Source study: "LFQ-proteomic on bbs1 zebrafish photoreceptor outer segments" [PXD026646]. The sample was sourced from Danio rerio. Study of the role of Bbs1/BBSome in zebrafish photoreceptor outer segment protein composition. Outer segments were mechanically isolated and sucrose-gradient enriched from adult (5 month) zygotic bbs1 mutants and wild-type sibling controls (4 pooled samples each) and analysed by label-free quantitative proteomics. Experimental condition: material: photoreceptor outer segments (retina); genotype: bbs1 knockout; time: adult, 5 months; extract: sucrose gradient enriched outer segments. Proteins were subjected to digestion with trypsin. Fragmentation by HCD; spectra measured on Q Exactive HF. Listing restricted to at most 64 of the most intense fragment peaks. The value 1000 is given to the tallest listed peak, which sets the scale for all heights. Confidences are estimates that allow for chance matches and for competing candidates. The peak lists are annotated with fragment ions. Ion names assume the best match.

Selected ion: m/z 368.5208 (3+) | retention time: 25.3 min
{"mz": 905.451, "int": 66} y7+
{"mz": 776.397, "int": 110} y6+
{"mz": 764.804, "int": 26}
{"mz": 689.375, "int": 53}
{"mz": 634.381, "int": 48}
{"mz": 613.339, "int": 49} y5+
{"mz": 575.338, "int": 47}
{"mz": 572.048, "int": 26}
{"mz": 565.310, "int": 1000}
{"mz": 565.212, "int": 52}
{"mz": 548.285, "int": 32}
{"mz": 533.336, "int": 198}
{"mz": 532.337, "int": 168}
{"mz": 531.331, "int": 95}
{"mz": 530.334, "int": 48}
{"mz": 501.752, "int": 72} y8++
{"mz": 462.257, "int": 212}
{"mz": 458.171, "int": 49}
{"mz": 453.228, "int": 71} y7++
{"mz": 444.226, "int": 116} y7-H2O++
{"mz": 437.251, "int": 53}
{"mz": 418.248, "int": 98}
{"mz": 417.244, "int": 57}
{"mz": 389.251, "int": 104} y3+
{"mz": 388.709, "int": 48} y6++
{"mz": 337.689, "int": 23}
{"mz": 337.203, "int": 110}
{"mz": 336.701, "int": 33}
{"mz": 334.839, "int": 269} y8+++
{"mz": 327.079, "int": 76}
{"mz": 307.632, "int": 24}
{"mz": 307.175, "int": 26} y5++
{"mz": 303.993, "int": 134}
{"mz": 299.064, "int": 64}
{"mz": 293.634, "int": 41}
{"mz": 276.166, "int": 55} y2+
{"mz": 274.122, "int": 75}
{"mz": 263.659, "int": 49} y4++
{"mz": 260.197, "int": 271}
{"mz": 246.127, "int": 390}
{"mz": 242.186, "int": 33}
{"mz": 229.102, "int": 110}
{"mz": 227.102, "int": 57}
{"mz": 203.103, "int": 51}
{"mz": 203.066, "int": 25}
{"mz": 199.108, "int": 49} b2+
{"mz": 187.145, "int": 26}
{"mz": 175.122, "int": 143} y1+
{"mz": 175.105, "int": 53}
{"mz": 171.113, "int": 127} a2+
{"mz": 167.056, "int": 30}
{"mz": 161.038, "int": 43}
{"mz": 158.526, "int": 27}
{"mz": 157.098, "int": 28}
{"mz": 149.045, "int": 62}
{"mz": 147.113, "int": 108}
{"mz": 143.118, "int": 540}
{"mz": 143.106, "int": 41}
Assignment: TPEYSHLTR
Conf.: 99%
Mods: none; Molecular formula: C48H74N14O16; Calculated mass: 1102.5407 Da; Precursor error: -0.1 ppm; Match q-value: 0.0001; Taxon: Danio rerio; Residues whose order the peaks leave open: none